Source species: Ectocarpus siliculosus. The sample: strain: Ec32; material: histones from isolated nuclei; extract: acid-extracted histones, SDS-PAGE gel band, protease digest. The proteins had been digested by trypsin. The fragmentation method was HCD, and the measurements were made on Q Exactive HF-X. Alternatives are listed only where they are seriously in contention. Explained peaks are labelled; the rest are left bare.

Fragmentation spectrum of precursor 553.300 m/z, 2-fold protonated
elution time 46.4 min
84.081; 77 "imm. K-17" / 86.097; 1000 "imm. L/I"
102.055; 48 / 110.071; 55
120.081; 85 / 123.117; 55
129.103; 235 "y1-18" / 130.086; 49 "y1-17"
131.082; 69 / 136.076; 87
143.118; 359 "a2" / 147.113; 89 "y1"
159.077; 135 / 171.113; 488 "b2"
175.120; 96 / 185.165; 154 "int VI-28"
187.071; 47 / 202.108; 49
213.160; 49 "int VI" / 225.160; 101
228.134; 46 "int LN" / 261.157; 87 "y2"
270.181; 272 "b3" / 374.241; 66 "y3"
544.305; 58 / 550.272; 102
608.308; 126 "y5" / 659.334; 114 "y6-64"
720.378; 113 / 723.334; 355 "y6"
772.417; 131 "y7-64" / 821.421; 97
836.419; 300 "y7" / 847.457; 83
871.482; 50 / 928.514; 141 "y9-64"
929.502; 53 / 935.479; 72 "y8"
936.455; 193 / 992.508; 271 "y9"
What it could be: {"IGVIDSM[+15.9949]LNK": "near certain, 99%"}
Chemical formula: C47H84N12O16S; Theoretical neutral mass: 1104.5849 Da; Explained intensity: 74%; Bonds covered: 8 of 9; Protein match: Phosphoglycerate kinase (PGK, D8LEV5); Organism: Ectocarpus siliculosus; Observed mass: 1104.585 Da